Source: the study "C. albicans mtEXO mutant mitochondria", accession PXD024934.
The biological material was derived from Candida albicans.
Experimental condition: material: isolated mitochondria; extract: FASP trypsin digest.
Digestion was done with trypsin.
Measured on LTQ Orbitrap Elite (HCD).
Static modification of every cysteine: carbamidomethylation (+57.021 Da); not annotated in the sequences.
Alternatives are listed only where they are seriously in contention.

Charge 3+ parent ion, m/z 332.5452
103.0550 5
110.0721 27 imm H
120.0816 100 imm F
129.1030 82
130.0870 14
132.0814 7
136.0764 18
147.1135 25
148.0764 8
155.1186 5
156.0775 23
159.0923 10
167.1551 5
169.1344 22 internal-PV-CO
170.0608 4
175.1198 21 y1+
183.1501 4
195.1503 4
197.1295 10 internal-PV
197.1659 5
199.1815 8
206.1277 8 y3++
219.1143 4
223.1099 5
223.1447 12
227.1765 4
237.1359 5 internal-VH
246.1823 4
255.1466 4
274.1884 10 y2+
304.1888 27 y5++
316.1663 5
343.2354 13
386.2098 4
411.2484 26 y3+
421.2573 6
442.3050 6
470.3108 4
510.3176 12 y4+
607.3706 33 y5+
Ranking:
* FKLPVHVR [near certain]
Modified residues: none
Formula: C48H78N14O9
Monoisotopic mass: 994.6076 Da
Mass error: +6.2 ppm
Share of listed intensity explained: 50%
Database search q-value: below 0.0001
Organism: Candida albicans
Order not shown by the fragments: F1-L3